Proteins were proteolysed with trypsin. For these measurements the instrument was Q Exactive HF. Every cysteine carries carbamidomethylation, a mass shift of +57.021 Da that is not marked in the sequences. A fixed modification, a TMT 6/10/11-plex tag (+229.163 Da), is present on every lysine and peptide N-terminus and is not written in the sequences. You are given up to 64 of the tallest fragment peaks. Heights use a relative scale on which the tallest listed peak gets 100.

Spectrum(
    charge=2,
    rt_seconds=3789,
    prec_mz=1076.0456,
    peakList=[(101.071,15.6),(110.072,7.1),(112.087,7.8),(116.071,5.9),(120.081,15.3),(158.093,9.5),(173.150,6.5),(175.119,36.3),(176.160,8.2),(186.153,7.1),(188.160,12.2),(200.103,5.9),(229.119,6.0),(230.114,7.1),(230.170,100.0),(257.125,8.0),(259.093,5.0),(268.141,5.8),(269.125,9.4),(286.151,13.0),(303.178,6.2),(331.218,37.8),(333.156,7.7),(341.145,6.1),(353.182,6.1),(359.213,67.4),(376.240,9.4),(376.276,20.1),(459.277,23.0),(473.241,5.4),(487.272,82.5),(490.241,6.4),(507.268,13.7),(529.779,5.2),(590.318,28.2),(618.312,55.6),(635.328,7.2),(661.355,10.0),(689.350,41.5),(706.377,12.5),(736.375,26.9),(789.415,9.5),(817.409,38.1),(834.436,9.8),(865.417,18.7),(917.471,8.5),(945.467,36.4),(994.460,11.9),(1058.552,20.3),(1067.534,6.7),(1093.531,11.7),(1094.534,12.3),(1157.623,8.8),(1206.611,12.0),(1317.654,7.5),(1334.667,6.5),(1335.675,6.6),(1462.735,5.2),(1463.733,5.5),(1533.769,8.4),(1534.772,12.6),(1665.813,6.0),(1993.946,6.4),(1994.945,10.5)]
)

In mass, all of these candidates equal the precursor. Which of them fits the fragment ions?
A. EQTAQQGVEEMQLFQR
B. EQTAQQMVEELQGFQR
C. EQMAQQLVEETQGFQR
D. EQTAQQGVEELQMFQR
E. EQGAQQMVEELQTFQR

C

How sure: firm, 99%
Ions assigned:
imm Q: 101.071
imm R-17: 112.087
imm F: 120.081
y1-17: 158.093
y1: 175.119
int(AQ): 200.103
int(VE): 229.119
int(TQ): 230.114
cleaved tag: 230.170
int(QQ): 257.125
int(EE): 259.093
y2-17: 286.151
y2: 303.178
a1: 331.218
int(QGF): 333.156
b1: 359.213
a2: 459.277
b2: 487.272
y4-17: 490.241
y4: 507.268
a3: 590.318
b3: 618.312
y5: 635.328
a4: 661.355
b4: 689.350
y6: 736.375
a5: 789.415
b5: 817.409
y7: 865.417
a6: 917.471
b6: 945.467
y8: 994.460
b7: 1058.552
p-17^2: 1067.534
y9: 1093.531
y9 13C: 1094.534
b8: 1157.623
y10: 1206.611
y11-17: 1317.654
y11: 1334.667
y11 13C: 1335.675
y12: 1462.735
y12 13C: 1463.733
y13: 1533.769
y13 13C: 1534.772